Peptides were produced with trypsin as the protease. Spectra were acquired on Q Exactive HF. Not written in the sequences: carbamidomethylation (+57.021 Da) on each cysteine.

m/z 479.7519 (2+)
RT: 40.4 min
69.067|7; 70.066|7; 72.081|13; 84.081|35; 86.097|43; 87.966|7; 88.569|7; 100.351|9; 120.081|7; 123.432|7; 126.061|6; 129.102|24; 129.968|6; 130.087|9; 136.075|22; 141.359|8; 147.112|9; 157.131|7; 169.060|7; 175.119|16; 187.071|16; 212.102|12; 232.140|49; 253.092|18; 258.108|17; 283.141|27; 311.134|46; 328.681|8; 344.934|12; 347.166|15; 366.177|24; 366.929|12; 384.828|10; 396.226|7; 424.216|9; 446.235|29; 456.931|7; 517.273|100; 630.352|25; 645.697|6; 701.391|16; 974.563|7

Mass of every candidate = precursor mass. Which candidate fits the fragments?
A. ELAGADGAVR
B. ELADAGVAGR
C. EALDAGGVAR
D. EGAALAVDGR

Choose D, EGAALAVDGR. b and y ion matches: 2 for A, 2 for B, 1 for C and 9 for D.

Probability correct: 99%
Peak labels:
175.119: y1
232.140: y2
347.166: y3
446.235: y4
517.273: y5
630.352: y6
701.391: y7
187.071: b2
258.108: b3
169.060: b2-H2O
311.134: b4-H2O
424.216: b5-H2O
72.081: imm(V)
86.097: imm(L/I)